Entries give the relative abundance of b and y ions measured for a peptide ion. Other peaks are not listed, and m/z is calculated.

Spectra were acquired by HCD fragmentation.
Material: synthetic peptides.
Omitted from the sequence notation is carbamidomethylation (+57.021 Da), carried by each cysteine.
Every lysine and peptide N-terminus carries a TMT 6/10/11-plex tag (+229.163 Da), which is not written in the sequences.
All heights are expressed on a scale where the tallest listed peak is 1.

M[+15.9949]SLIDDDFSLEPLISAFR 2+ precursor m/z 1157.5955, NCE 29
175.119(0.160) y1
322.187(0.050) y2
377.206(0.210) b1
393.224(0.050) y3
464.238(0.110) b2
480.257(0.240) y4
577.322(0.210) b3
593.341(0.080) y5
690.406(0.220) b4
706.425(0.010) y6
803.477(1.000) y7
805.433(0.350) b5
920.460(0.280) b6
932.520(0.180) y8
1035.487(0.370) b7
1045.604(0.120) y9
1132.636(0.200) y10
1182.555(0.100) b8
1269.587(0.080) b9
1279.704(0.830) y11
1382.671(0.080) b10
1394.731(0.570) y12
1509.758(0.570) y13
1511.714(0.350) b11
1624.785(0.390) y14
1721.850(0.040) b13
1737.869(0.210) y15
1834.935(0.040) b14
1850.953(0.110) y16
1937.985(0.200) y17

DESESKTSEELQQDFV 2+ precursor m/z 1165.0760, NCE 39
265.155(0.040) y2
345.197(1.000) b1
474.240(0.160) b2
561.272(0.110) b3
661.846(0.080) b8^2
690.314(0.190) b4
726.367(0.410) b9^2
790.888(0.770) b10^2
847.430(0.230) b11^2
911.460(0.180) b12^2
975.489(0.060) b13^2
1033.002(0.230) b14^2
1134.604(0.050) b6
1235.652(0.020) b7
1451.727(0.050) b9
1580.769(0.050) b10
1693.853(0.030) b11

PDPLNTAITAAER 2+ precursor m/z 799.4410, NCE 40
175.119(0.290) y1
304.162(0.030) y2
327.223(0.010) b1
375.199(0.030) y3
442.250(1.000) b2
446.236(0.050) y4
539.303(0.050) b3
547.283(0.050) y5
652.387(0.090) b4
660.367(0.030) y6
731.405(0.050) y7
766.430(0.090) b5
832.452(0.040) y8
867.477(0.060) b6
938.514(0.120) b7
946.495(0.040) y9
1051.599(0.030) b8
1059.579(0.010) y10
1152.646(0.010) b9
1156.632(0.650) y11
1271.659(0.020) y12
1423.763(0.020) b12